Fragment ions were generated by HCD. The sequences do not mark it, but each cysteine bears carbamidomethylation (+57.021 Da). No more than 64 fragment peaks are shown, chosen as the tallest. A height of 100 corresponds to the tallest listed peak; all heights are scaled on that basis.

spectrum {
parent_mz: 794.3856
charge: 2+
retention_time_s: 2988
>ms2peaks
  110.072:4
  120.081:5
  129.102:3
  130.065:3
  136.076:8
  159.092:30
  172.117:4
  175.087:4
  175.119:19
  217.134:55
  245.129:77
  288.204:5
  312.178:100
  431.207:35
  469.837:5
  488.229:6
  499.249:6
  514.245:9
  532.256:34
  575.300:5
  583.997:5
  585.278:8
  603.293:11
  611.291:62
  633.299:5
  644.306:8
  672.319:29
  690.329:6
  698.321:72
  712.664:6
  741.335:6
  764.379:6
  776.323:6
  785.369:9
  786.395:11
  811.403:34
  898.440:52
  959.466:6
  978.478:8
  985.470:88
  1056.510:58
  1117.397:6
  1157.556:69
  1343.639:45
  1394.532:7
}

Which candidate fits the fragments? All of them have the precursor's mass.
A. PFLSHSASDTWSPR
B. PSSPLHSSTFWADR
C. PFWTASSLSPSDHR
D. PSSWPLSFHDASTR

C.

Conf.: very high, 99%
Labelled peaks: 110.072 -> Imm-H; 120.081 -> Imm-F; 159.092 -> Imm-W; 175.119 -> y1; 217.134 -> a2; 245.129 -> b2; 312.178 -> y2; 431.207 -> b3; 532.256 -> b4; 575.300 -> a5; 585.278 -> b5-H2O; 603.293 -> b5; 611.291 -> y5; 672.319 -> y12^2; 690.329 -> b6; 698.321 -> y6; 811.403 -> y7; 898.440 -> y8; 959.466 -> b9-H2O; 985.470 -> y9; 1056.510 -> y10; 1157.556 -> y11; 1343.639 -> y12